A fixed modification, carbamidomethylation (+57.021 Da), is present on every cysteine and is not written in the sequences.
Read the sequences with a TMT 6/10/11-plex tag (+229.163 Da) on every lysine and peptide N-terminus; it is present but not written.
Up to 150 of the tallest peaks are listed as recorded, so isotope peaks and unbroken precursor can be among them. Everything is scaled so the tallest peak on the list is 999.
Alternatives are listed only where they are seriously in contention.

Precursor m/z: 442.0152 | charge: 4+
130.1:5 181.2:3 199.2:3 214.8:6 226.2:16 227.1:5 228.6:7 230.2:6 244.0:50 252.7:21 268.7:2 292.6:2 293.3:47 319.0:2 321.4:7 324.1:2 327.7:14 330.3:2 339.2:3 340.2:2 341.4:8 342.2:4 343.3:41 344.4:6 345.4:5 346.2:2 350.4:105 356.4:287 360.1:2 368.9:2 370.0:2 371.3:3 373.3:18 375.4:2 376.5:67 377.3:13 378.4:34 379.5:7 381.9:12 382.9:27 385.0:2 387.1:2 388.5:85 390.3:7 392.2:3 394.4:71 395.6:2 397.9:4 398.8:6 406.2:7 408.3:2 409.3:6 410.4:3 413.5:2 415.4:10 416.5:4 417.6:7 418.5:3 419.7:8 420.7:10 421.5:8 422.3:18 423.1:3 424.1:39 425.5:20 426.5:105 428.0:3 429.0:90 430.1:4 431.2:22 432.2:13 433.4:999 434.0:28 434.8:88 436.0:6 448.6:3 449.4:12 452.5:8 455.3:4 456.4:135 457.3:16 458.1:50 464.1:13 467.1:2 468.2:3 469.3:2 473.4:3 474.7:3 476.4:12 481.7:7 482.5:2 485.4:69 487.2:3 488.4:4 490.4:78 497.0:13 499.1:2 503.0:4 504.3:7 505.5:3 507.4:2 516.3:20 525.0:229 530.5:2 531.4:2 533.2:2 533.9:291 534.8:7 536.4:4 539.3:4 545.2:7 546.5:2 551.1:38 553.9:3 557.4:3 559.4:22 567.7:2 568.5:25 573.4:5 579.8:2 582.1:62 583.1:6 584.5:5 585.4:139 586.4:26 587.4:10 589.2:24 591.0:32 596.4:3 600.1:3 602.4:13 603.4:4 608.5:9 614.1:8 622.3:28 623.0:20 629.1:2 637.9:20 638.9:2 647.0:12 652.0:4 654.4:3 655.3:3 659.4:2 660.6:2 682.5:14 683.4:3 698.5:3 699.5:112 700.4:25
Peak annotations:
y2++	252.7
y4++	378.4
y5++	434.8
y6++	485.4
y7++	533.9
y7+++	356.4
y8++	591.0
b1	343.3
b2	456.4
b3	585.4
b4	699.5
y7-H2O++	525.0
b4++ or y7-H2O+++	350.4
b2 isotope	457.3
b3 isotope	586.4
b4 isotope	700.4
Match: LLENPTINHQK (confidence 99%)
Formula: C73[13C]8H135N19[15N]2O22
Matched intensity: 39%
Bonds covered: 8 of 10
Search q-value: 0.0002
From protein: Condensin complex subunit 1 (NCAPD2, Q15021)
Protein positions: 205-215
Protein's organism: Homo sapiens
Neutral mass: 1764.032 Da
Stretches of unproven order: N8-H9, Q10-K11

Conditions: Sample source (organism): Homo sapiens. Experimental condition: run type: fraction series; strain: Jurkat; material: cells; health: T-cell acute lymphoblastic leukemia cell line; time: 4 hours; tmt channels: vehicle (DMSO) x3, ALV1 1 µM, ALV2 1 µM; fraction: 9. For digestion, trypsin was used. Spectra were recorded on Orbitrap Fusion Lumos using CID fragmentation. Fragment tolerance: 0.5 m/z.